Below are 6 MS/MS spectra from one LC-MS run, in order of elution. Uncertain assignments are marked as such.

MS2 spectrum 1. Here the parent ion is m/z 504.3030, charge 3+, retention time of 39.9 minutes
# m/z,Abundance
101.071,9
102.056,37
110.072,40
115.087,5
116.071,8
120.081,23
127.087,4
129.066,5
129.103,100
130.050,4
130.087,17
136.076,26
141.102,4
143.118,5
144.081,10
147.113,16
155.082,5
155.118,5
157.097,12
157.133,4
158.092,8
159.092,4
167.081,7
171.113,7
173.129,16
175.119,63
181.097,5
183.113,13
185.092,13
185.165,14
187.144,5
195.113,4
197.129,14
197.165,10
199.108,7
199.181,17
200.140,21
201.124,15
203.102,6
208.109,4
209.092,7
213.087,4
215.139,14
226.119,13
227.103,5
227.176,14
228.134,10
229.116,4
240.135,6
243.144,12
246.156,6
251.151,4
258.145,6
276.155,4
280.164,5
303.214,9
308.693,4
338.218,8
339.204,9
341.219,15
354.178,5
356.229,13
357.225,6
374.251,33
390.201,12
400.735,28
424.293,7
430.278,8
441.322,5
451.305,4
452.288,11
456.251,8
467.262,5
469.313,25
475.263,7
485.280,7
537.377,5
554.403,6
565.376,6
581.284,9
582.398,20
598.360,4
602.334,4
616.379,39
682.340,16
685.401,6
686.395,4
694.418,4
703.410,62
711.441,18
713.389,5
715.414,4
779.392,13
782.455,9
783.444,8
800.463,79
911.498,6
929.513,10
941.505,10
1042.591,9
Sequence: KNLLLEPSLEAKR
Match confidence: almost certain, 99%
Other candidates: nothing close
Mods: none | Error: -0.5 ppm | Precursor neutral mass: 1509.887 Da
Matched peaks: 102.056 immonium E, 157.097 internal-PS-CO, 158.092 y_1-NH3, 167.081 internal-PS-H2O, 173.129 internal-SL-CO, 175.119 y_1, 183.113 internal-SL-H2O, 185.092 internal-PS, 199.108 internal-EP-CO, 199.181 internal-LL-CO, 200.140 internal-AK, 201.124 internal-SL, 209.092 internal-EP-H2O, 226.119 b_2-NH3, 227.103 internal-EP, 227.176 internal-LL, 228.134 internal-NL, 243.144 b_2, 303.214 y_2, 308.693 y_5++, 338.218 b_3-H2O, 339.204 b_3-NH3, 341.219 internal-NLL, 356.229 b_3, 357.225 y_3-NH3, 374.251 y_3, 400.735 y_7++, 441.322 a_4, 451.305 b_4-H2O, 452.288 b_4-NH3, 456.251 y_8-H2O++, 469.313 b_4, 485.280 y_4-H2O, 554.403 a_5, 565.376 b_5-NH3, 582.398 b_5, 616.379 y_5, 685.401 y_6-H2O, 694.418 b_6-NH3, 703.410 y_6, 711.441 b_6, 782.455 y_7-H2O, 783.444 y_7-NH3, 800.463 y_7, 911.498 y_8-H2O, 929.513 y_8, 1042.591 y_9

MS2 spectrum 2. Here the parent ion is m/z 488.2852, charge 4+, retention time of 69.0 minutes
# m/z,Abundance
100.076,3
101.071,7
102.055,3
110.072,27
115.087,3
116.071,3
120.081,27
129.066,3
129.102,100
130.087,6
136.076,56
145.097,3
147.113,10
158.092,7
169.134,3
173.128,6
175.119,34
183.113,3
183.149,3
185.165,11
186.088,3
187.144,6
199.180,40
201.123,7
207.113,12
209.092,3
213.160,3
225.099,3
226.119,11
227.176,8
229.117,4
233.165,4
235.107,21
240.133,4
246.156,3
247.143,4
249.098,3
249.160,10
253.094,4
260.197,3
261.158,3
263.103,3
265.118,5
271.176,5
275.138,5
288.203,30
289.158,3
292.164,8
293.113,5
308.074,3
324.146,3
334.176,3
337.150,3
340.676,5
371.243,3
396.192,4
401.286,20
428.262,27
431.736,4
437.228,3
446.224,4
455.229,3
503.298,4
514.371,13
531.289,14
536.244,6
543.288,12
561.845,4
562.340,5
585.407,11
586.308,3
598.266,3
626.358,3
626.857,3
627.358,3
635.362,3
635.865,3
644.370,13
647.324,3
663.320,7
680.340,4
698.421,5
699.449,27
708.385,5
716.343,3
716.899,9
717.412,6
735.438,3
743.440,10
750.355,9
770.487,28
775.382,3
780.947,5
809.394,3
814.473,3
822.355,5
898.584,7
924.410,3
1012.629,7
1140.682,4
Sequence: ILYKYEQNKANALLIR
Match confidence: almost certain, 99%
Other candidates: nothing close
Mods: none | Error: +1.0 ppm | Precursor neutral mass: 1949.112 Da
Matched peaks: 101.071 immonium Q, 102.055 immonium E, 136.076 immonium Y, 158.092 y_1-NH3, 175.119 y_1, 199.180 a_2, 227.176 b_2, 271.176 y_2-NH3, 288.203 y_2, 401.286 y_3, 455.229 internal-YKY, 514.371 y_4, 585.407 y_5, 626.358 y_11-H2O++, 626.857 y_11-NH3++, 627.358 y_11-NH3++ isotope, 635.362 y_11++, 635.865 y_11++ isotope, 699.449 y_6, 708.385 y_12-NH3++, 716.899 y_12++, 770.487 y_7, 780.947 y_13++, 898.584 y_8, 1012.629 y_9, 1140.682 y_10
Probably co-isolated: YAVIGADLR, charge 2, m/z 489.28; its peaks: 235.107 b_2, 334.176 b_3, 531.289 y_5, 644.370 y_6, 743.440 y_7, 814.473 y_8

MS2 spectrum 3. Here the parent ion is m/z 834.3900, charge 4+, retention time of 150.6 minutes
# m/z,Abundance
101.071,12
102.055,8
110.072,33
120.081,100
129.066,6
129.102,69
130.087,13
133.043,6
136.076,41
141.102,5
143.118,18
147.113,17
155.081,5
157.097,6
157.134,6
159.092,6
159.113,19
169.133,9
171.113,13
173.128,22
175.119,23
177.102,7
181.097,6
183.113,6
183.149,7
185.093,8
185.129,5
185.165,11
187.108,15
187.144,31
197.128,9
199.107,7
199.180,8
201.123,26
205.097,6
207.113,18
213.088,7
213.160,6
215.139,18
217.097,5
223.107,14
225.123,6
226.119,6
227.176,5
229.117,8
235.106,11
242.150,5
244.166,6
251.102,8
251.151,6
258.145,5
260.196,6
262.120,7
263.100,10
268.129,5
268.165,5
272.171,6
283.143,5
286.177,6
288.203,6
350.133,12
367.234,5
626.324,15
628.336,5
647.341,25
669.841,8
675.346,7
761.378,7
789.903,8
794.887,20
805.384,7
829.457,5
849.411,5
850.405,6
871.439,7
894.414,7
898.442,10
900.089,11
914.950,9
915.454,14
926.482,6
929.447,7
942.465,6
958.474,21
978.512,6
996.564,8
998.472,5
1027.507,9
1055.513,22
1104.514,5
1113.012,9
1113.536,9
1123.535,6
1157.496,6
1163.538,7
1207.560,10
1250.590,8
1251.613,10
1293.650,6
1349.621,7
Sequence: LSFDSSPTSSTDGHSSYGLDSGFC[Carbamidomethyl]TISRLPR
Match confidence: highly likely, 90%
Other candidates: nothing close
Mods: carbamidomethylation on C24 | Error: +3.0 ppm | Precursor neutral mass: 3333.531 Da
Matched peaks: 110.072 immonium H, 120.081 immonium F, 133.043 immonium C(cam), 136.076 immonium Y, 173.128 a_2, 175.119 y_1, 183.113 b_2-H2O, 201.123 b_2, 272.171 y_2, 350.133 internal-SFD, 647.341 y_11++, 789.903 y_14++, 871.439 y_15++, 900.089 y_25+++, 914.950 y_16++, 915.454 y_16++ isotope, 958.474 y_17++, 1055.513 y_19++, 1104.514 y_20-NH3++, 1113.012 y_20++, 1163.538 y_21++, 1250.590 y_23++, 1293.650 y_11, 1349.621 y_25++

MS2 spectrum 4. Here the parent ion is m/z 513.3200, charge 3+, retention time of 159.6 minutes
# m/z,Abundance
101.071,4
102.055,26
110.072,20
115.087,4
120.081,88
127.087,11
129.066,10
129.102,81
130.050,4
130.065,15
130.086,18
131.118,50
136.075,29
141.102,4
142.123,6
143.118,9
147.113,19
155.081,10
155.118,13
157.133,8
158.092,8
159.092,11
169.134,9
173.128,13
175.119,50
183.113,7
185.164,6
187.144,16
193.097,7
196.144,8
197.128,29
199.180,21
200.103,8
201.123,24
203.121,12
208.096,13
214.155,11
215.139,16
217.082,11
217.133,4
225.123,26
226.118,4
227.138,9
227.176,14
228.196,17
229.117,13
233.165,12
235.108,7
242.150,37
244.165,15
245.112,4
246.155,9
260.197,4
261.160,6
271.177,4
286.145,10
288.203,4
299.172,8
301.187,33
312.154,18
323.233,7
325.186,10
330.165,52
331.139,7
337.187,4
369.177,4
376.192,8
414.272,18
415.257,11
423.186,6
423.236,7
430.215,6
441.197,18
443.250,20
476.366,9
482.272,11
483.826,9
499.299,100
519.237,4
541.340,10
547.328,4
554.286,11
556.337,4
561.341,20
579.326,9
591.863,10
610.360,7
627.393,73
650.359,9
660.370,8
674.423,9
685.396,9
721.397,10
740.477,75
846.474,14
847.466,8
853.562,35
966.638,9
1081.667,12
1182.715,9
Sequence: LQLTDLLIKPVQR isolated at M+1
Match confidence: highly likely, 90%
Other candidates: nothing close
Mods: none | Precursor neutral mass: 1536.938 Da (M+1 peak)
Matched peaks: 101.071 immonium Q, 158.092 y_1-NH3, 175.119 y_1, 214.155 a_2, 225.123 b_2-NH3, 242.150 b_2, 312.154 internal-LTD-H2O, 325.186 internal-PVQ, 330.165 internal-LTD, 443.250 internal-LTDL, 482.272 y_4-NH3, 483.826 y_8++, 499.299 y_4, 541.340 y_9++, 554.286 b_5-NH3, 591.863 y_10++, 610.360 y_5-NH3, 627.393 y_5, 740.477 y_6, 853.562 y_7, 966.638 y_8, 1081.667 y_9, 1182.715 y_10

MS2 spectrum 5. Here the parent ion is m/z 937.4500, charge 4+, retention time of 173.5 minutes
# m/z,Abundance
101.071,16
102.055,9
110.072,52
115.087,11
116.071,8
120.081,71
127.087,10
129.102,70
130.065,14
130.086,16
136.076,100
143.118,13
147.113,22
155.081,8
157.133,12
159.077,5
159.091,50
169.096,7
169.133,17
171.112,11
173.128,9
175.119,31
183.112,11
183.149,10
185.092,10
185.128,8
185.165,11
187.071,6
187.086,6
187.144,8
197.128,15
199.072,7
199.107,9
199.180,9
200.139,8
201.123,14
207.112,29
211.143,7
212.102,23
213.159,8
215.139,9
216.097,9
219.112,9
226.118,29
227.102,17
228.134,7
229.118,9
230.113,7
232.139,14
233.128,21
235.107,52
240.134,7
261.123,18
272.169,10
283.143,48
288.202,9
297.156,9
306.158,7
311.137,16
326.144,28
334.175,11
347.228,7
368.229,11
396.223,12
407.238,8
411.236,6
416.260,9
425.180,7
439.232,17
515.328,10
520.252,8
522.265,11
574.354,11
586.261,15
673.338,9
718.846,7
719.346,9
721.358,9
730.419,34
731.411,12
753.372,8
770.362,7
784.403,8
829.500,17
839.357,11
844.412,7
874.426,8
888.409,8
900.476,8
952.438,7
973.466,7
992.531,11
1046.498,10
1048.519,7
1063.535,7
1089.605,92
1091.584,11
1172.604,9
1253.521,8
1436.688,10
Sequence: YFNPTGAHASGC[Carbamidomethyl]IGEDPQGIPNNLM[Oxidation]PYVSQVAIGR
Match confidence: highly likely, 90%
Other candidates: nothing close
Mods: carbamidomethylation on C12 and oxidation on M25 | Error: +2.4 ppm | Precursor neutral mass: 3745.771 Da
Matched peaks: 101.071 immonium Q, 102.055 immonium E, 110.072 immonium H, 120.081 immonium F, 136.076 immonium Y, 175.119 y_1, 212.102 internal-TGA-H2O, 216.097 internal-ASG, 230.113 internal-TGA, 232.139 y_2, 283.143 a_2, 311.137 b_2, 326.144 internal-PNN, 396.223 internal-PQGI, 416.260 y_4, 425.180 b_3, 439.232 internal-IPNN, 515.328 y_5, 586.261 internal-PNNLM[Oxidation], 730.419 y_7, 829.500 y_8, 839.357 b_16++, 888.409 b_8, 1089.605 y_10

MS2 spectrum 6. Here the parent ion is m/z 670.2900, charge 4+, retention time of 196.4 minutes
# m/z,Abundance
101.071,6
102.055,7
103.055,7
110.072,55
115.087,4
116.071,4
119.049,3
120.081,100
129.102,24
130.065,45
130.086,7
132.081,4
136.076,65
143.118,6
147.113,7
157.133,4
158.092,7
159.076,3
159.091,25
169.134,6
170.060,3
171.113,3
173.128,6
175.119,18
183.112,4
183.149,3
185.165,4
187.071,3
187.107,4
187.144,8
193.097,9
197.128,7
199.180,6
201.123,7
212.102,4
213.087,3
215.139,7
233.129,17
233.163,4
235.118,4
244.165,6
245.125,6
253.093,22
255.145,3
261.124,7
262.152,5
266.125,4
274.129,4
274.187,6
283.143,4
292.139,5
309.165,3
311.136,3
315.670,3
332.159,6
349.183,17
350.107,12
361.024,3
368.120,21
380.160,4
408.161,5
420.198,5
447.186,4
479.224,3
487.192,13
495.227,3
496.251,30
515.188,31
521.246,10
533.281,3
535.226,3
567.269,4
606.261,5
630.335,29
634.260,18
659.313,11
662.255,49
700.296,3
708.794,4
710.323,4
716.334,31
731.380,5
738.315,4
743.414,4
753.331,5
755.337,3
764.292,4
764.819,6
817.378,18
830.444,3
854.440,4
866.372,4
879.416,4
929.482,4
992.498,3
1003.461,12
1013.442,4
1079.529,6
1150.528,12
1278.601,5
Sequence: HDDFFPYADGPHQ[Deamidated]FWTGYFSSR
Match confidence: more likely than not, 80%
Other candidates: HDDFFPYADGPHQFWTGYFSSR isolated at M+1 - less likely, 15%
Precursor neutral mass: 2677.131 Da
Matched peaks, taking the likeliest candidate: 110.072 immonium H, 120.081 immonium F, 136.076 immonium Y, 158.092 y_1-NH3, 159.076 internal-TG, 159.091 immonium W, 175.119 y_1, 187.071 internal-AD, 233.129 internal-PY-CO, 235.118 internal-PH, 245.125 y_2-NH3, 253.093 b_2, 261.124 internal-PY, 262.152 y_2, 283.143 internal-YF-CO, 292.139 internal-GPH, 311.136 internal-YF, 332.159 y_3-NH3, 349.183 y_3, 350.107 b_3-H2O, 368.120 b_3, 380.160 b_6++, 447.186 internal-PYAD, 479.224 y_4-NH3, 487.192 a_4, 496.251 y_4, 515.188 b_4, 634.260 a_5, 659.313 y_5, 662.255 b_5, 716.334 y_6, 817.378 y_7, 1003.461 y_8, 1150.528 y_9

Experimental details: The sample was sourced from Homo sapiens. Sample conditions: material: primary fibroblasts; treatment: untreated control; extract: cytoplasmic fraction; method: LC-MS/MS data-dependent, Q Exactive, label-free. The proteins underwent trypsin digestion. Fragmentation method: HCD.